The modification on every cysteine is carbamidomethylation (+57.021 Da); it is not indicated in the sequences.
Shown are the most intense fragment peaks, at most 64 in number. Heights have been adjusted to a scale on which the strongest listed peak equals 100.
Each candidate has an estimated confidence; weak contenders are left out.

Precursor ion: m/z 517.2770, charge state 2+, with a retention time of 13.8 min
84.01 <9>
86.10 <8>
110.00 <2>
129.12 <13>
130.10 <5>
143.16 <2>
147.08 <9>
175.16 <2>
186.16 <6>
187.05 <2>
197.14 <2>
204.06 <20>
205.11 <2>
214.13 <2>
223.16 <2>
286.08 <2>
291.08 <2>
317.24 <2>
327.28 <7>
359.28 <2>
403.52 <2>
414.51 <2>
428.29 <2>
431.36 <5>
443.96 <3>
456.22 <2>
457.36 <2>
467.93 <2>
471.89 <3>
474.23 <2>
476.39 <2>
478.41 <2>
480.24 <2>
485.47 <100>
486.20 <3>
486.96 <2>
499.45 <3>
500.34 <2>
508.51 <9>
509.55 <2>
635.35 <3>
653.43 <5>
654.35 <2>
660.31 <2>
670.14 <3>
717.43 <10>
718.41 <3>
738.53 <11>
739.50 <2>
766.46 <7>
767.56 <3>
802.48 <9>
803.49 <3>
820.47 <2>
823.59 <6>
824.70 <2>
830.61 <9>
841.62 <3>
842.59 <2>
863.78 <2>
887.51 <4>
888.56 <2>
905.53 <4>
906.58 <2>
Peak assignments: 86.10 immonium L/I, 129.12 y1-H2O, 147.08 y1, 204.06 y2, 214.13 b2, 428.29 a4, 431.36 y5, 456.22 b4, 508.51 precursor-H2O++, 717.43 b7, 718.41 b7 iso1, 802.48 y8-H2O or a8, 820.47 y8, 830.61 b8, 887.51 b9, 888.56 b9 iso1
What it could be: {"GRELM[Oxidation]GGIGK": "very high"}
Modifications: oxidation on M5
Calculated monoisotopic mass: 1032.5386 Da
Backbone bonds with an ion: 6 of 9
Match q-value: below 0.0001
Precursor neutral mass: 1032.539 Da

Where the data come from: The digestion used trypsin. MS/MS acquired on Orbitrap Eclipse. Fragment tolerance: 0.5 m/z.